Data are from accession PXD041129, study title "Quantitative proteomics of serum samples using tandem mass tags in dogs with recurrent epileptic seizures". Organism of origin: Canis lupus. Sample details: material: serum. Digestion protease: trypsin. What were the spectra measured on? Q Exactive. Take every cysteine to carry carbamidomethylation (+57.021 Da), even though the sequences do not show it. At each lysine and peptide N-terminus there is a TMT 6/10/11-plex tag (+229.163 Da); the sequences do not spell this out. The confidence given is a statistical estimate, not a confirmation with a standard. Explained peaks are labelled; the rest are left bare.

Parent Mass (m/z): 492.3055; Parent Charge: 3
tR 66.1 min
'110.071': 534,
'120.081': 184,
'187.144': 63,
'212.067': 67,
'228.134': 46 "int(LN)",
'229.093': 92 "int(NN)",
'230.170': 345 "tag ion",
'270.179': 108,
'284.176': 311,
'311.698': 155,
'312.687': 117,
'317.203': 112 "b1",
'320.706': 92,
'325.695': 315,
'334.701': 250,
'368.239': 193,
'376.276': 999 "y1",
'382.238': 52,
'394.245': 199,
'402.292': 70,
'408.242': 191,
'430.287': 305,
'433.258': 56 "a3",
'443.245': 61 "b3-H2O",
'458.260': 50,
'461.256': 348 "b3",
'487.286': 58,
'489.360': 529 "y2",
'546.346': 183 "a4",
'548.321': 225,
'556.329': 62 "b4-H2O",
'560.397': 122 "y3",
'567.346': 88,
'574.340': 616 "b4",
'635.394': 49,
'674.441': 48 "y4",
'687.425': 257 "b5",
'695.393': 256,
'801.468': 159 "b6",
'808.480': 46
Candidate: SGSLLNNAIK
Conf.: 99%
Intensity explained: 50%
Backbone bonds with an ion: 8 of 9
Neutral mass: 1473.895 Da
Order not shown by the fragments: G2-S3
Probably mixed in: SLHTLFGDK, 3+, precursor 492.63. Ions: b2 (430.29); y3 (548.32); b3 (567.35); y4 (695.39); y5 (808.48)